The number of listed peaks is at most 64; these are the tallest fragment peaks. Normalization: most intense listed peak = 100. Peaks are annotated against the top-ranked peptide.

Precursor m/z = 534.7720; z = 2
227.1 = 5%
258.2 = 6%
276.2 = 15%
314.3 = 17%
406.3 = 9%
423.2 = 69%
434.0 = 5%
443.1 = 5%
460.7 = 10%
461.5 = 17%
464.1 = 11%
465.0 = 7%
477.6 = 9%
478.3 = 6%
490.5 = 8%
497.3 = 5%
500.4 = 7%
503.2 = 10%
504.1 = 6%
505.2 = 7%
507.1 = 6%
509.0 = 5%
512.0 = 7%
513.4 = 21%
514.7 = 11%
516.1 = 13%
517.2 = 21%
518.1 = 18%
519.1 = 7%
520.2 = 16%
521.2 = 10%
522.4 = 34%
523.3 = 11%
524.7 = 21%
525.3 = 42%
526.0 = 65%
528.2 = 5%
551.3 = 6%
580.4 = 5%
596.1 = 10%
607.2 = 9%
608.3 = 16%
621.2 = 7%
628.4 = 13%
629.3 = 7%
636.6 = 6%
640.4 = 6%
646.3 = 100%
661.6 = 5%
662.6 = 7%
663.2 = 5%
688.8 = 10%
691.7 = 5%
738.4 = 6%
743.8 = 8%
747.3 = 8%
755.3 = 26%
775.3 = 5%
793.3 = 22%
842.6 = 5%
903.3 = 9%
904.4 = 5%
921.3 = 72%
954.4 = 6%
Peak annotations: 227.1 -> b2 | 258.2 -> y2-H2O | 276.2 -> y2 | 314.3 -> b3 | 423.2 -> y3 | 461.5 -> b4 | 526.0 -> precursor-H2O 2+ | 551.3 -> y4 | 608.3 -> y5 | 628.4 -> b6-H2O | 646.3 -> b6 | 738.4 -> y6-NH3 | 755.3 -> y6 | 775.3 -> b7-H2O | 793.3 -> b7 | 921.3 -> b8
Best match: LLSFGQFQE - confident, 99%
PTMs: none | Chemical formula: C50H73N11O15 | Calculated mass: 1067.5288 Da | Mass error: +0.6 ppm | Intensity explained: 49% | Bond coverage: 7 of 8 | Residues the ladder does not order: none

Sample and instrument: The study covers Bathymodiolus thermophilus and Bathymodiolus azoricus. Experimental condition: material: gill tissue. Enzyme: trypsin. Fragment masses are of low resolution, good to about 0.5 m/z.